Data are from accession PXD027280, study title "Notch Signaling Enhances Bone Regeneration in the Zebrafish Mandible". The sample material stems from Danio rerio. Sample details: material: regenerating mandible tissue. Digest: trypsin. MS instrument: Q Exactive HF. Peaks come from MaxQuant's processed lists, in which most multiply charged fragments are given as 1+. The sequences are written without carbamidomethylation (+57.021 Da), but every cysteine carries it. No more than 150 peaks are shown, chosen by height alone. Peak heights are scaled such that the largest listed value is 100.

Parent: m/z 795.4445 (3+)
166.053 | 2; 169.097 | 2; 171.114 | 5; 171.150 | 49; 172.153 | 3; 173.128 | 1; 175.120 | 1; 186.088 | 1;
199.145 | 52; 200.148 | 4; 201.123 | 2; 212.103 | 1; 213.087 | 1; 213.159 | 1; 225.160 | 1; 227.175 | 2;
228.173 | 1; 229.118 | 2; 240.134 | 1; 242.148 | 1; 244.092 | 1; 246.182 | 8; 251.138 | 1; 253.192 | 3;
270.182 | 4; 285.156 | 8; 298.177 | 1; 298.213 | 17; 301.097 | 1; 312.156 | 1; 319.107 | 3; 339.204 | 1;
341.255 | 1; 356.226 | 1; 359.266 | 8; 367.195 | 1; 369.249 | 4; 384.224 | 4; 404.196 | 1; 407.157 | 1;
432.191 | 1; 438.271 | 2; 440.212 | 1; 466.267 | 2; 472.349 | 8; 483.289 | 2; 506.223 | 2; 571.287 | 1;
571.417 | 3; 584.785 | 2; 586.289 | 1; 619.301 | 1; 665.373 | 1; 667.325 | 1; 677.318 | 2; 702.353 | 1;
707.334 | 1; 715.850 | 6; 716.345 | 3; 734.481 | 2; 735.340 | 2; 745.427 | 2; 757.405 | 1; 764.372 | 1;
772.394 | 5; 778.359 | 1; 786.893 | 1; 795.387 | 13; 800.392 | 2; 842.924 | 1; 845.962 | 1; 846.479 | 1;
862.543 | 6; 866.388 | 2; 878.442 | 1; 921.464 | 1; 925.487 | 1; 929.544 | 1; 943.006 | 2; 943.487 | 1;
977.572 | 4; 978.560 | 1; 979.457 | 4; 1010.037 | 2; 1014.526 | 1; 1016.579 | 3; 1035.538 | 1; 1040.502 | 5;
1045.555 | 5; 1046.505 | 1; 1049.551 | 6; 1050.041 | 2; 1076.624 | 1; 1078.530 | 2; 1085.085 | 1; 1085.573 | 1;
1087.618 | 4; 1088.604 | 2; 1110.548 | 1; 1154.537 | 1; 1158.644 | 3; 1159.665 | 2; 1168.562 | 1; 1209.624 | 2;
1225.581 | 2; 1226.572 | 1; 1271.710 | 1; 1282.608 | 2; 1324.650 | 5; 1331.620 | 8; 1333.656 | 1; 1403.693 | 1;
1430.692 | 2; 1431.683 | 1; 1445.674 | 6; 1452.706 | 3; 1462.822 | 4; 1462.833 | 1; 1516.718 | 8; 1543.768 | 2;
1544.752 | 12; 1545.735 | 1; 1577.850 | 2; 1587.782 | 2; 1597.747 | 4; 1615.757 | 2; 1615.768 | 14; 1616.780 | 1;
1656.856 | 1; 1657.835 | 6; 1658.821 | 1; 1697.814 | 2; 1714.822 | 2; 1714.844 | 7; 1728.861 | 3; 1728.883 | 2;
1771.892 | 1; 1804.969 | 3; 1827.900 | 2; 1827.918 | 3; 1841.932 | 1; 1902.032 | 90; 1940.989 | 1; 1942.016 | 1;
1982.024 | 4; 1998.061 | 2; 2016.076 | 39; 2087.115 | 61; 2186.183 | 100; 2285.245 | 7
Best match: VVVANPNLDRETVDQYVLLVK [secure, 99%]
Modified residues: none
Molecular formula: C107H178N28O33
Error: +0.2 ppm
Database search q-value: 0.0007
Measured neutral mass: 2383.312 Da
Peak identities: 171.114 (VA internal), 171.150 (a2), 172.153 (a2+i), 173.128 (TV-CO internal), 186.088 (AN internal), 199.145 (b2), 200.148 (b2+i), 201.123 (TV internal), 212.103 (NP internal), 213.159 (VL internal), 227.175 (LL internal), 228.173 (y2-H2O), 229.118 (LD internal), 244.092 (DQ internal), 246.182 (y2), 270.182 (VVA internal), 285.156 (VAN internal), 298.213 (b3), 341.255 (y3-H2O), 359.266 (y3), 369.249 (b4), 384.224 (VVAN internal), 407.157 (DQY internal), 440.212 (PNLD internal), 466.267 (b5-NH3), 472.349 (y4), 483.289 (b5), 506.223 (VDQY internal), 571.417 (y5), 734.481 (y6), 845.962 (y14^2), 862.543 (y7), 943.006 (y16-NH3^2), 977.572 (y8), 1035.538 (y18-NH3^2), 1076.624 (y9), 1085.085 (y19-NH3^2), 1159.665 (y10-H2O), 1462.822 (y12), 1577.850 (y13), 1804.969 (y15), 1902.032 (y16), 1998.061 (y17-H2O), 2016.076 (y17), 2087.115 (y18), 2186.183 (y19), 2285.245 (y20)